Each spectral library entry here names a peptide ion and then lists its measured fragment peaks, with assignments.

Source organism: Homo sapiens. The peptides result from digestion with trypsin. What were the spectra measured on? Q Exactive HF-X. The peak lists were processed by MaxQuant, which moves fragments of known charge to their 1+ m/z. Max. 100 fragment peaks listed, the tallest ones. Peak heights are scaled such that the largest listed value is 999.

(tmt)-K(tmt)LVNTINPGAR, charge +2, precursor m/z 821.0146
(112.087 15) imm(R-17),
(120.081 30),
(156.123 12),
(158.093 16) y1-17,
(158.136 10),
(173.150 14),
(175.119 101) y1,
(215.138 20),
(226.119 15) internal PGA,
(230.171 120) tag ion,
(340.199 14),
(383.205 69) y4-17,
(400.231 65) y4,
(494.344 14),
(497.248 29) y5-17,
(514.275 18) y5,
(559.436 14) a1,
(587.430 57) b1,
(700.514 29) b2,
(799.582 28) b3,
(812.512 16),
(843.453 11),
(913.626 27) b4,
(941.520 11) y9,
(942.523 16),
(1014.674 81) b5,
(1055.605 43),
(1084.673 11),
(1091.471 18),
(1099.764 20),
(1128.762 60),
(1242.804 153),
(1412.862 29),
(1423.703 18),
(1466.881 24),
(1468.884 29),
(1483.899 149),
(1485.905 236),
(1598.001 32),
(1625.005 49),
(1642.029 999)
Confidence: 0.99

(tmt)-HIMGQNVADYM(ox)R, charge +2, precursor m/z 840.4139
(100.087 66),
(110.072 45) imm(H),
(112.087 44) imm(R-17),
(115.087 13),
(116.071 22),
(136.076 83) imm(Y),
(138.055 10),
(155.126 20),
(156.124 31),
(157.109 20) y1-18,
(157.133 11),
(158.093 50) y1-17,
(158.130 14),
(158.136 18),
(159.101 13),
(173.150 98),
(175.119 265) y1,
(175.157 39),
(176.160 65),
(180.077 11),
(186.088 13),
(186.153 52),
(188.160 48),
(195.088 14),
(201.099 44),
(210.101 11),
(212.114 10),
(216.122 48),
(230.081 11),
(230.171 714) tag ion,
(231.134 10),
(232.141 12),
(241.130 54),
(247.109 16),
(251.151 12),
(258.157 43) y2-64,
(287.146 11),
(305.129 10) y2-17,
(323.185 10),
(324.132 11),
(339.235 282) a1,
(366.228 14),
(366.246 14),
(367.230 769) b1,
(378.179 37),
(393.190 24),
(404.194 59),
(421.220 675) y3-64,
(433.730 19),
(452.319 79) a2,
(455.743 68) b6^2,
(480.314 374) b2,
(483.267 12),
(485.219 70) y3,
(519.221 16),
(530.240 12),
(536.248 38) y4-64,
(583.360 14) a3,
(607.285 31) y5-64,
(611.355 144) b3,
(668.377 72) b4,
(685.405 21),
(706.354 33) y6-64,
(768.439 29) a5,
(772.905 11),
(796.436 95) b5,
(803.371 16),
(820.396 11) y7-64,
(821.399 12),
(882.483 49) a6,
(893.450 16) b6-17,
(910.479 52) b6,
(911.482 207),
(948.456 21) y8-64,
(981.552 63) a7,
(1005.478 157) y9-64,
(1009.547 143) b7,
(1080.582 48) b8,
(1137.521 311),
(1167.615 16) a9,
(1178.587 30) b9-17,
(1195.610 48) b9,
(1196.616 240),
(1250.605 309),
(1331.684 71),
(1359.672 18),
(1387.662 136),
(1441.674 56),
(1444.683 36),
(1458.698 241),
(1461.708 398),
(1503.732 12),
(1598.808 52),
(1616.828 999),
(1665.804 24),
(1680.822 35)
Confidence: 0.99

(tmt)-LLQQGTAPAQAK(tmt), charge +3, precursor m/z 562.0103
(101.071 150) imm(Q),
(102.055 61),
(104.053 27),
(110.071 237),
(112.087 51),
(115.087 28),
(116.071 44),
(120.081 73),
(136.076 86),
(141.103 114),
(158.093 83),
(158.136 31),
(169.097 85),
(173.150 58),
(175.119 532),
(175.157 27),
(176.160 53),
(183.150 123),
(186.153 49),
(188.160 56),
(207.125 91),
(211.145 72),
(230.171 999) tag ion,
(235.119 32),
(248.181 38),
(253.094 44),
(269.125 37),
(271.177 46),
(273.213 70),
(297.156 59),
(301.208 134),
(315.260 86) a1,
(322.192 26),
(330.271 41),
(343.255 278) b1,
(363.131 34),
(368.230 168),
(376.277 407) y1,
(385.257 116),
(414.292 74),
(447.314 304) y2,
(456.339 359) b2,
(473.366 36),
(480.313 142),
(486.325 26),
(498.340 27),
(507.317 105),
(514.321 132),
(557.362 33) y3-18,
(558.346 46) y3-17,
(575.373 82) y3,
(576.376 123),
(578.354 79),
(584.399 314) b3,
(599.409 43),
(615.384 26),
(616.352 166),
(627.404 120),
(636.880 34),
(643.378 169),
(646.410 70) y4,
(647.413 117),
(693.422 47),
(713.464 27),
(740.490 60),
(743.464 71) y5,
(744.466 176),
(769.478 34) b5,
(770.482 88),
(843.532 44),
(849.495 183),
(853.518 64),
(871.530 58),
(877.490 253),
(913.566 138),
(948.564 65),
(973.609 113),
(976.558 78),
(1070.691 205),
(1073.673 45),
(1101.669 134),
(1116.655 28),
(1160.706 110),
(1170.690 117),
(1188.702 304),
(1254.649 65),
(1273.791 213),
(1301.787 125),
(1323.672 33),
(1353.759 29),
(1358.773 37),
(1371.783 167),
(1375.803 58),
(1377.793 83),
(1456.872 60),
(1510.888 55),
(1513.892 51),
(1527.906 272),
(1529.913 624),
(1686.034 707)
Confidence: 0.99